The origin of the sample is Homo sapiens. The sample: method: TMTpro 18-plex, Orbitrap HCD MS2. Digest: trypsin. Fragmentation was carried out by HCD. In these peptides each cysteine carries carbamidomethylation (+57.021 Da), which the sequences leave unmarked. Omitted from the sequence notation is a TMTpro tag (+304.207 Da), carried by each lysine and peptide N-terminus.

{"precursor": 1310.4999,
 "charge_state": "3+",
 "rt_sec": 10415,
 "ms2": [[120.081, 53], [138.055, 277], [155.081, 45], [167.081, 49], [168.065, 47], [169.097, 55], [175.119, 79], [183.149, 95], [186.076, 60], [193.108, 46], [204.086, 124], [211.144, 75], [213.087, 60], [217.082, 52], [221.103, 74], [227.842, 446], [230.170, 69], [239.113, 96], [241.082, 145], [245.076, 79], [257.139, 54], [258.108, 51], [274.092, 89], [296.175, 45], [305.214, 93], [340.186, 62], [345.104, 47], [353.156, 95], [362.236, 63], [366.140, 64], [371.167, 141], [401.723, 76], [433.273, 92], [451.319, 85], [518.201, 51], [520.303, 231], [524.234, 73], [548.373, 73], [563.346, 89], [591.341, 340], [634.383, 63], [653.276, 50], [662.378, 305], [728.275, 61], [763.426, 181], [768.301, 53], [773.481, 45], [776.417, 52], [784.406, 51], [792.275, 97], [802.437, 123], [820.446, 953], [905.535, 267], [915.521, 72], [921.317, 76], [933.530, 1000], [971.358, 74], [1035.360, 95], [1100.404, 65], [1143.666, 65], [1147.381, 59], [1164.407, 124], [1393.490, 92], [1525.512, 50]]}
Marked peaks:
mz,ion
371.17,y3
518.20,y4
792.28,y6
921.32,y7
1035.36,y8
1164.41,y9
362.24,b1
433.27,b2
520.30,b3
591.34,b4
662.38,b5
763.43,b6
820.45,b7
933.53,b8
1143.67,b10
217.08,y2-NH3
353.16,y3-H2O
728.28,y6-CH4SO
971.36,y8-CH4SO
1100.40,y9-CH4SO
1147.38,y9-NH3
802.44,b7-H2O
915.52,b8-H2O
563.35,a4
634.38,a5
905.54,a8
183.15,IP-CO internal
211.14,IP internal
221.10,HT-H2O internal
239.11,HT internal
245.08,DE internal
340.19,PLE internal
345.10,DND internal
305.21,tag ion
Ranked matches: {"GASAATGIPLES[Phospho]DEDS[Phospho]NDNDNDIENENCM[Oxidation]HTN": "90%"}
Precursor mass error: -2.7 ppm | Explained intensity: 68% | Bond coverage: 15 of 31 | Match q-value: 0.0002 | Protein match: Ubiquitin carboxyl-terminal hydrolase 15 (USP15, Q9Y4E8) | Residues: 950-981 | Protein's organism: Homo sapiens | Residues the ladder does not order: P9-L10, E11-I23, N27-C28, H30-N32